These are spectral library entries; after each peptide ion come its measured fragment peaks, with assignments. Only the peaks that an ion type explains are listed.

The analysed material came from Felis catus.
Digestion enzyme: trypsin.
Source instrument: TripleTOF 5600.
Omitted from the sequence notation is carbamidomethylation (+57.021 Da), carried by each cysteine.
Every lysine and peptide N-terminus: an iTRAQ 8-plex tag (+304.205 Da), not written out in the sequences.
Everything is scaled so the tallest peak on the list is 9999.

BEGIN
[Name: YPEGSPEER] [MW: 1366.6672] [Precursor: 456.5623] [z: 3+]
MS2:
468.275	9999 <b(1)>
674.318	9633 <y(6)>
304.162	6650 <y(2)>
199.109	5908 <PE-CO internal>
530.259	5434 <y(4)>
136.075	5375 <Imm-Y>
227.104	5097 <PE internal>
175.119	4592 <y(1)>
513.229	4116 <y(4)-NH3>
440.277	3977 <a(1)>
785.338	3164 <y(7)-H2O>
803.362	2800 <y(7)>
900.408	2212 <y(8)>
433.198	1680 <y(3)>
617.295	1457 <y(5)>
656.309	1148 <y(6)-H2O>
158.091	1092 <y(1)-NH3>
287.138	1008 <y(2)-NH3>
371.157	917 <PEGS internal>
882.379	841 <y(8)-H2O>
259.092	728 <EE internal>
657.280	672 <y(6)-NH3>
265.634	644 <y(4) 2+>
751.391	618 <b(4)>
END
ID confidence: confident, 99%